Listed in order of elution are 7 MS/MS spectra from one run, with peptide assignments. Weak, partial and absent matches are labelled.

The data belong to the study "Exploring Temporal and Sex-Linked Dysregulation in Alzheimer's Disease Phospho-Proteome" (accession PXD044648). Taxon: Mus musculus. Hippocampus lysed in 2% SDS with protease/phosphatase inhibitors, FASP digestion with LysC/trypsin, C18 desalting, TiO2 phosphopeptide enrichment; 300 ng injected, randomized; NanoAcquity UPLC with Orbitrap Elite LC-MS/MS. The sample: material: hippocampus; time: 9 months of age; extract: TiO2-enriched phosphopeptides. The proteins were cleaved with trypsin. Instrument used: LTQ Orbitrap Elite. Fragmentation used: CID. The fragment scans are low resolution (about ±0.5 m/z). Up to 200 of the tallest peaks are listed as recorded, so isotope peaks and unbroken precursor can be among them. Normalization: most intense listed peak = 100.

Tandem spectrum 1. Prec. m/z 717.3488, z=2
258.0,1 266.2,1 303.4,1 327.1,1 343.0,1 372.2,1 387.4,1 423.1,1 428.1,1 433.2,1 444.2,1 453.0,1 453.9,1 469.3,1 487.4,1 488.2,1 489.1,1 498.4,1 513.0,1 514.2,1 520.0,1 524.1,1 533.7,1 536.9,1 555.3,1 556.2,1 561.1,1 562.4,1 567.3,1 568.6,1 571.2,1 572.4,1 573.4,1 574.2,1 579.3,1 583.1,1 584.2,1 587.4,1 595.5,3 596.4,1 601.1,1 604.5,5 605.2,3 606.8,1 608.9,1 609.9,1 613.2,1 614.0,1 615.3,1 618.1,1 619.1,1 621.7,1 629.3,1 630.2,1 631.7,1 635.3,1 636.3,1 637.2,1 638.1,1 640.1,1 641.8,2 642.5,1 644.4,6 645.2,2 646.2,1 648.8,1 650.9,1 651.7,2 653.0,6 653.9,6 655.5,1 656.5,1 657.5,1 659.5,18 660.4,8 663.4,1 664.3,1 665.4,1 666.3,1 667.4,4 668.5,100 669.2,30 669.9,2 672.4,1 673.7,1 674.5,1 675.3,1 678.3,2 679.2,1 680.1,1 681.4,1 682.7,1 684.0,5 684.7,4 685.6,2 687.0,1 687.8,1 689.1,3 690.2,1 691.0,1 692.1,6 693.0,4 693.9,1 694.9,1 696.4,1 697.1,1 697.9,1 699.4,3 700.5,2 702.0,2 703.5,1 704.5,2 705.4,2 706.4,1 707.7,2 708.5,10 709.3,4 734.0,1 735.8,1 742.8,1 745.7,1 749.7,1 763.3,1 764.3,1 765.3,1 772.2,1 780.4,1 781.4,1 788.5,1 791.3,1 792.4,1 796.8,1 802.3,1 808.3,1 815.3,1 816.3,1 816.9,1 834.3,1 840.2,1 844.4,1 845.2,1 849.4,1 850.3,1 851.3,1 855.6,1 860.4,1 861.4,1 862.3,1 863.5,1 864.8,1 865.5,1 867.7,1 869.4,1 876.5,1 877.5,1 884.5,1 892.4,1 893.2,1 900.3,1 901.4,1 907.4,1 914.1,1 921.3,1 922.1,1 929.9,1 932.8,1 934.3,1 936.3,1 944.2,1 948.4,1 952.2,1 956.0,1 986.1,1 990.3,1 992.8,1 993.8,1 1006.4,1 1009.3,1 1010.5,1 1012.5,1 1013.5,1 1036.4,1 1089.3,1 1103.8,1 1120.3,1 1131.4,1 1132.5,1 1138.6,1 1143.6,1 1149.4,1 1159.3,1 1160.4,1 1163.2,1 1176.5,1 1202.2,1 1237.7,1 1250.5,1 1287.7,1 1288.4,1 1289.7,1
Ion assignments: 604.5 (y11-H3PO4 2+); 595.5 (b11-H3PO4 2+); 668.5 (precursor-H3PO4 2+); 708.5 (precursor-H2O 2+)
Top candidate: KSEVQAHS(ph)PSRK, probability 80%; else KSEVQAHSPS(ph)RK, probability 5%
Localization is not certain.
From protein: Microtubule-associated protein 2 (Map2, P20357)

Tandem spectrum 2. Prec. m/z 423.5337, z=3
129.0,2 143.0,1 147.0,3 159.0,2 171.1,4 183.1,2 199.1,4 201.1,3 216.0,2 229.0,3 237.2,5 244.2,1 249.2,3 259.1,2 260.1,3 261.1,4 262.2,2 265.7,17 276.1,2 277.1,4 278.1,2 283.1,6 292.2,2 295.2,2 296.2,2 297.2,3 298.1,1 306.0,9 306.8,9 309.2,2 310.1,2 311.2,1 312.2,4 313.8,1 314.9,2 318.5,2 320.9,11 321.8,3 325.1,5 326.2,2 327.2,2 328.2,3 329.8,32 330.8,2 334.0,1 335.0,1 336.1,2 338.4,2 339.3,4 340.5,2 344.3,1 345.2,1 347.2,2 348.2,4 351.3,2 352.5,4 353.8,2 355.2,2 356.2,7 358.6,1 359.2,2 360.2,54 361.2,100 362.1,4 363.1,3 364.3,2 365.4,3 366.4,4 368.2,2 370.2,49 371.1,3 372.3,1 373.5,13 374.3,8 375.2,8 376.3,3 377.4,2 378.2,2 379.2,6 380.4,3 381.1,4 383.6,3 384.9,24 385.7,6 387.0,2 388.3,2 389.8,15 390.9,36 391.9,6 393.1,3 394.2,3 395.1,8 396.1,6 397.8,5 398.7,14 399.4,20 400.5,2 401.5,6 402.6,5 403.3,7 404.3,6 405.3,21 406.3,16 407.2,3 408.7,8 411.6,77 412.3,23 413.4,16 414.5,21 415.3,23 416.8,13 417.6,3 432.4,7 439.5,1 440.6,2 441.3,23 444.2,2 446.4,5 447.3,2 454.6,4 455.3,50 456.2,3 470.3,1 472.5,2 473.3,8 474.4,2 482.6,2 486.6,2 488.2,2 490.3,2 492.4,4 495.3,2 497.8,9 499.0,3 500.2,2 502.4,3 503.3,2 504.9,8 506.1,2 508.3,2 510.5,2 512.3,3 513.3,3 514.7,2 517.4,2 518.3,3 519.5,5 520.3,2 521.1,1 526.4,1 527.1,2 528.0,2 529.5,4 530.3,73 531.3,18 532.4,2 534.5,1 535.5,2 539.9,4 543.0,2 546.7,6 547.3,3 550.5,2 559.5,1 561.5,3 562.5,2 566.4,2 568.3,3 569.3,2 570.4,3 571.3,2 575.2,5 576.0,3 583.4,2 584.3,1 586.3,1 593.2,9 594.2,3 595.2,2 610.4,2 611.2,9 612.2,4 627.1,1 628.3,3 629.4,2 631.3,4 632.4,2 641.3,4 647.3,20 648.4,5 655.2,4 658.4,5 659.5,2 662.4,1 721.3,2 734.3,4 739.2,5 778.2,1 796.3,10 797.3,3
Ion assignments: 360.2 (y3 +VNK); 473.3 (y4 +I); 530.3 (y5 +G); 265.7 (y5 2+); 658.4 (y6 +Q); 329.8 (y6 2+); 611.2 (b6); 306.0 (b6 2+); 739.2 (b7 +Q); 370.2 (b7 2+); 796.3 (b8 +G); 398.7 (b8 2+); 395.1 (b4-H2O); 412.3 (b5-H3PO4); 593.2 (b6-H2O); 361.2 (b7-H2O 2+); 389.8 (b8-H2O 2+); 455.3 (b9 2+ or y4-H2O); 390.9 (precursor-H3PO4 3+); 474.4 (y4 isotope); 531.3 (y5 isotope); 594.2 (b6-H2O isotope); 612.2 (b6 isotope); 659.5 (y6 isotope); 797.3 (b8 isotope)
Top candidate: TGSS(ph)PTQGIVNK, probability 70%; else T(ph)GSSPTQGIVNK, probability 15%; else TGS(ph)SPTQGIVNK, probability 10%
Localization is not certain.
From protein: C-Jun-amino-terminal kinase-interacting protein 3 (Mapk8ip3, Q9ESN9)

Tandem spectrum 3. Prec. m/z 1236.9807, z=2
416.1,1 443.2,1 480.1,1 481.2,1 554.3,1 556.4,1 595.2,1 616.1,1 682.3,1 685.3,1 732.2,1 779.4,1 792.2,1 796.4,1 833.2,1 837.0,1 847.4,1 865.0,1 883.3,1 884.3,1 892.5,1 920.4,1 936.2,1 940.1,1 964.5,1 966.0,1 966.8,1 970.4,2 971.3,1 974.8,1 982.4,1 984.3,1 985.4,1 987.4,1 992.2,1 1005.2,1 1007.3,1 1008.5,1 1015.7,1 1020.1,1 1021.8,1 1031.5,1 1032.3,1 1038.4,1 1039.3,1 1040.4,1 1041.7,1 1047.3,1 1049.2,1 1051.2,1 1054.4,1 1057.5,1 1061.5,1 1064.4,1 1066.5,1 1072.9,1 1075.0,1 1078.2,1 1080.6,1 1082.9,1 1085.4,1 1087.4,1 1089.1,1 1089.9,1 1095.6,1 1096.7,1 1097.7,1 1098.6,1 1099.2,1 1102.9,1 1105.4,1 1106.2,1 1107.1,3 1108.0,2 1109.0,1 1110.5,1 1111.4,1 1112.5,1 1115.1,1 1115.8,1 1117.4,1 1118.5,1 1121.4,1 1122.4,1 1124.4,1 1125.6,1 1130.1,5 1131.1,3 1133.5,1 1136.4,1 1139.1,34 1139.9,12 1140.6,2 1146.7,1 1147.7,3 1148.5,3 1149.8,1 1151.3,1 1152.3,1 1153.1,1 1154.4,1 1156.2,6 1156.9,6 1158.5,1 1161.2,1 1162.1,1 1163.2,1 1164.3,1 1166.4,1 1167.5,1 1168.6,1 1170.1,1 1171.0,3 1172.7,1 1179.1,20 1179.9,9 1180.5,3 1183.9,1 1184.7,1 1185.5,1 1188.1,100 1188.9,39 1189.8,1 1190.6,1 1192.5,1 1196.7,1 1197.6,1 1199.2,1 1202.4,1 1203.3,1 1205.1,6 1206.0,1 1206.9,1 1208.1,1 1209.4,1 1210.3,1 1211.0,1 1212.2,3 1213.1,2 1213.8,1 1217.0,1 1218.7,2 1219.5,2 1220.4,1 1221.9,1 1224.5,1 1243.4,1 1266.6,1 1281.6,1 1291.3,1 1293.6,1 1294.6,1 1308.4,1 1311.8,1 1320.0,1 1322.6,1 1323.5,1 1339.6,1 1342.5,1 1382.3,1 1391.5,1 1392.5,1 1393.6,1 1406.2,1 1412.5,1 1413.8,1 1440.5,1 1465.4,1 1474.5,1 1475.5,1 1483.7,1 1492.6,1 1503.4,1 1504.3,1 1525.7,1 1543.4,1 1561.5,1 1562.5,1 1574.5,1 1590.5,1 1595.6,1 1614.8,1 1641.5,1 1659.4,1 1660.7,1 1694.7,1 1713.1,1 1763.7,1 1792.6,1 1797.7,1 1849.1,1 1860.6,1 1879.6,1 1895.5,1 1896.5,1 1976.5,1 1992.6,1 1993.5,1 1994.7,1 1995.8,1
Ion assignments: 1180.5 (y19 2+); 1188.1 (precursor-H3PO4 2+)
Top candidate: IAELEEERS(ph)QGS(ph)TSNSDWM(ox)K, probability 65%; else IAELEEERS(ph)QGSTS(ph)NSDWM(ox)K, probability 5%
Localization is not certain.

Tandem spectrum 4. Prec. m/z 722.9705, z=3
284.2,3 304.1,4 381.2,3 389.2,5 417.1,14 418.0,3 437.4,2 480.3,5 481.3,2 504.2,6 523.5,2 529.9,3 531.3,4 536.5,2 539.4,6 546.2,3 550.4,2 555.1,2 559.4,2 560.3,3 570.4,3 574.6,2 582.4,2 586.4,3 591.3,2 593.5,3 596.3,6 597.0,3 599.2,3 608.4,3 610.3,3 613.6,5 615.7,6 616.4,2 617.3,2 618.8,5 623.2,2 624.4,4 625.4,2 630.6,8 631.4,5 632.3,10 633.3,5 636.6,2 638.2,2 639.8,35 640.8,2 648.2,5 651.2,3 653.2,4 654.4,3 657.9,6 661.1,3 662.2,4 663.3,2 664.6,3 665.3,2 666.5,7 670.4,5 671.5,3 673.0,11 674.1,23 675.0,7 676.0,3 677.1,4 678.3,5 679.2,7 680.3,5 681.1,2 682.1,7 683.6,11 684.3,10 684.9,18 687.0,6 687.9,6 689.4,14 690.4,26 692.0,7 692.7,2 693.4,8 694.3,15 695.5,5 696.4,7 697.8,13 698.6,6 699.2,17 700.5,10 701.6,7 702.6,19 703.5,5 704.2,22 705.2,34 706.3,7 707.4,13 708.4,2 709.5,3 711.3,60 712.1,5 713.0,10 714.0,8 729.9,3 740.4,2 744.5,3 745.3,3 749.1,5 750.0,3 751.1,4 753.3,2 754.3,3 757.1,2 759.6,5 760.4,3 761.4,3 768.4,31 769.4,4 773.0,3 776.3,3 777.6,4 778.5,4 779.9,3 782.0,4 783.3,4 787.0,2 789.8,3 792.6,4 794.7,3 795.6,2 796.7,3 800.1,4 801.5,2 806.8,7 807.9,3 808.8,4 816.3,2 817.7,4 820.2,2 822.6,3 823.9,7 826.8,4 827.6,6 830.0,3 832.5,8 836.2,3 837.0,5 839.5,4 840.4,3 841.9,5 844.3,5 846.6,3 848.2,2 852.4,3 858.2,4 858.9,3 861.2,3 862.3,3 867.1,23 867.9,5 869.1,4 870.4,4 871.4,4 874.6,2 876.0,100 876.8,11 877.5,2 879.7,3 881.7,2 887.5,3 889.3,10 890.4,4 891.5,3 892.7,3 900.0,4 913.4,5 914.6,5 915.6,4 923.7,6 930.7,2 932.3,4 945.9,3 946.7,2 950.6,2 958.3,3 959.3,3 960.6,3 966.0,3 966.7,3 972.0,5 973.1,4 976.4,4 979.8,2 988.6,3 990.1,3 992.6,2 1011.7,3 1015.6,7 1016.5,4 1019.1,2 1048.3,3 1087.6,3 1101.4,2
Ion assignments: 639.8 (y11 2+); 768.4 (y14 2+ +SGL); 832.5 (y15 2+ +Q); 876.0 (y16 2+ +S); 304.1 (b3 +GDM); 417.1 (b4 +I); 632.3 (b6 +SQ); 776.3 (b8 +SG); 889.3 (b9 +L); 976.4 (b10 +S); 690.4 (precursor-H3PO4 3+); 418.0 (b4 isotope); 633.3 (b6 isotope); 890.4 (b9 isotope)
Top candidate: GDMISQSGLSNS(ph)TESLDSMK, probability 70%; else GDMISQSGLSNST(ph)ESLDSMK, probability 20%
Localization is not certain.
From protein: Disks large-associated protein 1 (Dlgap1, Q9D415)

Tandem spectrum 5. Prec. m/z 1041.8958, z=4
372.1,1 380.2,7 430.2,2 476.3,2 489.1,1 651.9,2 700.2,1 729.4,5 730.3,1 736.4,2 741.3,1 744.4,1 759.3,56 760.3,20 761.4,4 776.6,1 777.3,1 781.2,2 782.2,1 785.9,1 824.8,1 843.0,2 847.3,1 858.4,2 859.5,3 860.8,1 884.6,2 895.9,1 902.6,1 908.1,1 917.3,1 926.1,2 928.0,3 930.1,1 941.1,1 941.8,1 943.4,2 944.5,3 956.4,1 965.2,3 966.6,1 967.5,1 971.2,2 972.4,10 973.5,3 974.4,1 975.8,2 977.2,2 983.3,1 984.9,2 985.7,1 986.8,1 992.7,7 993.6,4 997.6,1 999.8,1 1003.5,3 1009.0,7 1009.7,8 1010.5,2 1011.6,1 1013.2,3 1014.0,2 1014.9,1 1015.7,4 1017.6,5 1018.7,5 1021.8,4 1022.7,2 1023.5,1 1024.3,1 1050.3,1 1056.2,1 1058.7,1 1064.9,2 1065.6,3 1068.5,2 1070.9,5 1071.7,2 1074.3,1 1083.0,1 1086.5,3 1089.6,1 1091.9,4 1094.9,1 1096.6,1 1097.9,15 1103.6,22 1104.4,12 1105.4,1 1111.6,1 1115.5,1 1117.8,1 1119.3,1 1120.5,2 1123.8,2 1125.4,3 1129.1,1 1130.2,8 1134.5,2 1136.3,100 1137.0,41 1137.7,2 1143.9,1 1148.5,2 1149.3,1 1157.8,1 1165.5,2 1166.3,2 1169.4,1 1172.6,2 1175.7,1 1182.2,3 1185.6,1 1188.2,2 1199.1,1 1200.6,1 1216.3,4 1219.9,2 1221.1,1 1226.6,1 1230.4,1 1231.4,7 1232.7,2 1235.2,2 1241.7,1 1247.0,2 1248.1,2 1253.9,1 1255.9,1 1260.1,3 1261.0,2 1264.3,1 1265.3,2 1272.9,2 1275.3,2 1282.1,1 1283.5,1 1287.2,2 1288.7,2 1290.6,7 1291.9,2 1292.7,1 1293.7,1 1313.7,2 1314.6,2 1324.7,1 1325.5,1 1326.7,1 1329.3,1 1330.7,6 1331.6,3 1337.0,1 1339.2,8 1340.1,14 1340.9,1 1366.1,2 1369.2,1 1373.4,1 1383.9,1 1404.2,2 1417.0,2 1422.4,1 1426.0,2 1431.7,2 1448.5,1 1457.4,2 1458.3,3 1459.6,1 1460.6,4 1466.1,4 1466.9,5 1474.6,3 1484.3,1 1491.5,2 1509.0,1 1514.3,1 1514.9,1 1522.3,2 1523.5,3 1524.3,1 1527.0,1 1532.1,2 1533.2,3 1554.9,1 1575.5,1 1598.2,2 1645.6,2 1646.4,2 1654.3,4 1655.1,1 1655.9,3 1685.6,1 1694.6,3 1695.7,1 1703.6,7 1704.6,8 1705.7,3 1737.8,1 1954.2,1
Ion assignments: 476.3 (y4); 759.3 (y7 +PGE); 380.2 (y7 2+); 972.4 (y9 +NV); 1103.6 (y10 +M); 944.5 (b7); 1086.5 (y10-NH3); 1097.9 (y21-H3PO4 2+); 1013.2 (b8-H3PO4); 1290.6 (b22-H3PO4 2+); 1426.0 (b25-H3PO4 2+); 760.3 (y7 isotope); 973.5 (y9 isotope)
Top candidate: EETEYEYS(ph)GSEEEDDS(ph)HGEEGEPSSIMNVPGESTLR, probability 25%; else EETEYEYSGS(ph)EEEDDS(ph)HGEEGEPSSIMNVPGESTLR, probability 25%; else EETEYEYS(ph)GS(ph)EEEDDSHGEEGEPSSIMNVPGESTLR, probability 20%
Localization is not certain.

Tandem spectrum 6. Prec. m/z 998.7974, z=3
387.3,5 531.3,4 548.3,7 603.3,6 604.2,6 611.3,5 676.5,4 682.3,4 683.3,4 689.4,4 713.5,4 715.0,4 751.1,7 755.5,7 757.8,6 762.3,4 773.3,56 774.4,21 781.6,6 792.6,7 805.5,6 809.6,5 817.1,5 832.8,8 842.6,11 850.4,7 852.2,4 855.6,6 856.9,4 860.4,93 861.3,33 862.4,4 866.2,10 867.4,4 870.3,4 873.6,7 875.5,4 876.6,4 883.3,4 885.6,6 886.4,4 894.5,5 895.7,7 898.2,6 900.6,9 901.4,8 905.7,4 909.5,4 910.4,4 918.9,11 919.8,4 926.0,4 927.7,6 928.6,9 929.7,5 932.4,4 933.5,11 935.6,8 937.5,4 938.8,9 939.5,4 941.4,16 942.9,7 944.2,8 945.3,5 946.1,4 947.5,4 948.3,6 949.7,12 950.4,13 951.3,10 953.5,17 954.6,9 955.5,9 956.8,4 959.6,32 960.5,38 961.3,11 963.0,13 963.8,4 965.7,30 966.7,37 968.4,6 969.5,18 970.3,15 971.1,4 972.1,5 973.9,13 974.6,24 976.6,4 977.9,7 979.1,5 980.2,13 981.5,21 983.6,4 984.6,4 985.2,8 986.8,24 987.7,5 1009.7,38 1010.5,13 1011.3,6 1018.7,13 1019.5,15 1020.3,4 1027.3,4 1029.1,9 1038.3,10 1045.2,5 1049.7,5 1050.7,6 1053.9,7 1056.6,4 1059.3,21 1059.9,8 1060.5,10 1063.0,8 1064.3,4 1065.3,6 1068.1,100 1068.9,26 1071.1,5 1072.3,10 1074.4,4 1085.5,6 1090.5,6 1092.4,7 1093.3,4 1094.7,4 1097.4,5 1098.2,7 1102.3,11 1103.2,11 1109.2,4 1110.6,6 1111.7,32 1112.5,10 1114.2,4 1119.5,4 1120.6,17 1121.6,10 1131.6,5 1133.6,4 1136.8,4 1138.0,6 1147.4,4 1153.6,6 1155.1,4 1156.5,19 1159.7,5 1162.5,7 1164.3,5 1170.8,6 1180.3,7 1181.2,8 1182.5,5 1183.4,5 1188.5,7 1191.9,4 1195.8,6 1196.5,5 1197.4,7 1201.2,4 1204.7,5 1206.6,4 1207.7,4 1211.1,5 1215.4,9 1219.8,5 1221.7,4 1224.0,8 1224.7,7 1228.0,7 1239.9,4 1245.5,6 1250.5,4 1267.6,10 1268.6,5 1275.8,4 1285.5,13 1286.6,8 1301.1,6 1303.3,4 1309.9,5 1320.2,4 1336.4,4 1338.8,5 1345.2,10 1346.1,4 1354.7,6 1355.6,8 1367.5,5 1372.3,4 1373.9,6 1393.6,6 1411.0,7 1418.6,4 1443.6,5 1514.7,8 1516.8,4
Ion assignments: 548.3 (y6); 773.3 (y8 +PQ); 860.4 (y9 +S); 959.6 (y10 +V); 1072.3 (y11 +L); 955.5 (y20 2+); 870.3 (b7); 1085.5 (b9 +NT); 1285.5 (b11 +SI); 1443.6 (b13 +SA); 1514.7 (b14 +A); 918.9 (b17 2+ +SFS); 1018.7 (b19 2+ +SL); 1068.1 (b20 2+ +V); 1111.7 (b21 2+ +S); 941.4 (y10-H2O); 1267.6 (b11-H2O); 969.5 (b19-H3PO4 2+); 1009.7 (b19-H2O 2+); 774.4 (y8 isotope); 861.3 (y9 isotope); 1286.6 (b11 isotope)
Top candidate: IYIDS(ph)PTNTSISAASFSSLVSPQGGDGSR, probability 70%; else IY(ph)IDSPTNTSISAASFSSLVSPQGGDGSR, probability 10%; else IYIDSPT(ph)NTSISAASFSSLVSPQGGDGSR, probability 5%
Localization is not certain.
From protein: Sphingomyelin phosphodiesterase 3 (Smpd3, Q9JJY3)

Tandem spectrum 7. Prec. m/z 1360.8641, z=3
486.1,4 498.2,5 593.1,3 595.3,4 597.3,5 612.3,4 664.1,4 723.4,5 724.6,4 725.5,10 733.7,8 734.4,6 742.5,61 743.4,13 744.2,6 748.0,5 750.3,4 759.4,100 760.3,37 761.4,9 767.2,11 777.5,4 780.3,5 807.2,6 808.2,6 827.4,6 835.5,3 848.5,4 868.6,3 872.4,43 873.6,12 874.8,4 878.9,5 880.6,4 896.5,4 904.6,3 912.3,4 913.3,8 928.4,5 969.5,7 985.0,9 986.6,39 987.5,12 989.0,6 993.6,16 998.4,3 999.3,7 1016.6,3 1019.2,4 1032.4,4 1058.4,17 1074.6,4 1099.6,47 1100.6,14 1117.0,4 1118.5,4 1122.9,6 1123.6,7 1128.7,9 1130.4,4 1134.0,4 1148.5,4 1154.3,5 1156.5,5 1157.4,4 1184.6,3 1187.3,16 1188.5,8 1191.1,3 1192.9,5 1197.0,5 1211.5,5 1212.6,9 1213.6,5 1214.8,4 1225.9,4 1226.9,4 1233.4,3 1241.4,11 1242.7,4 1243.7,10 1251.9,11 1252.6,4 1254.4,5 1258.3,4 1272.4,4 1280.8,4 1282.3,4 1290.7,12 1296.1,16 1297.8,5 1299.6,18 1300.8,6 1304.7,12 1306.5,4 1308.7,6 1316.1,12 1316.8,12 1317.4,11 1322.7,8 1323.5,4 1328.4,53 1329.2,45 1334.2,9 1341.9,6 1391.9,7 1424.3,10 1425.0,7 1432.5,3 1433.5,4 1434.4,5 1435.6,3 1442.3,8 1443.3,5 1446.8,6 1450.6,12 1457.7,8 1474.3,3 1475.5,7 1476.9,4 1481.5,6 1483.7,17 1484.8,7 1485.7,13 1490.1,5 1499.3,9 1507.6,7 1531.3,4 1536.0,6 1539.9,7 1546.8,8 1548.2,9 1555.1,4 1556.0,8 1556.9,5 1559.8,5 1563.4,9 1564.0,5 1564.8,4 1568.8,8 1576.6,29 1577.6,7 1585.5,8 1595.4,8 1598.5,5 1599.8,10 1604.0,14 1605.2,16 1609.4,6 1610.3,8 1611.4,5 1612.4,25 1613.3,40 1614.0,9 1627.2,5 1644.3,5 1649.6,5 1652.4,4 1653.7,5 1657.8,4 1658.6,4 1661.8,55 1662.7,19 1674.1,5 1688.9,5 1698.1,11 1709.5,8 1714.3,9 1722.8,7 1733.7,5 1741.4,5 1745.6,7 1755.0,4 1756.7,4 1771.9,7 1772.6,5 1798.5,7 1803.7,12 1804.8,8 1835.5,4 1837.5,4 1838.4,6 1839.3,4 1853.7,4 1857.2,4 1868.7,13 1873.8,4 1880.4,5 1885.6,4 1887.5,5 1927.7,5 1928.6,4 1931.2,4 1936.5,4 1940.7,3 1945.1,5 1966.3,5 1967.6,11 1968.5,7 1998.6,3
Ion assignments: 759.4 (y7); 872.4 (y8 +L); 986.6 (y9 +N); 1099.6 (y10 +L); 1212.6 (y11 +I); 1483.7 (y14 +PSS); 742.5 (y14 2+); 993.6 (y19 2+); 1058.4 (y20 2+ +E); 1187.3 (y22 2+ +EE); 1251.9 (y23 2+ +E); 1316.1 (y24 2+ +E); 767.2 (b6); 1154.3 (b9 +YS(ph)G); 1548.2 (b26 2+); 1605.2 (b27 2+ +N); 1661.8 (b28 2+ +L); 1499.3 (b26-H3PO4 2+); 1556.0 (b27-H3PO4 2+); 1299.6 (y12 or b21 2+); 1868.7 (y32 2+ or b15-H3PO4); 1328.4 (precursor-H3PO4 3+); 760.3 (y7 isotope); 873.6 (y8 isotope); 987.5 (y9 isotope); 1100.6 (y10 isotope); 1213.6 (y11 isotope); 1484.8 (y14 isotope)
Top candidate: DETEYEYS(ph)GS(ph)EEEEEENDSGEPSSILNLPGESTLR, probability 45%; else DETEYEY(ph)S(ph)GSEEEEEENDSGEPSSILNLPGESTLR, probability 15%; else DET(ph)EYEYS(ph)GSEEEEEENDSGEPSSILNLPGESTLR, probability 10%; else DET(ph)EYEYSGS(ph)EEEEEENDSGEPSSILNLPGESTLR, probability 5%
Localization is not certain.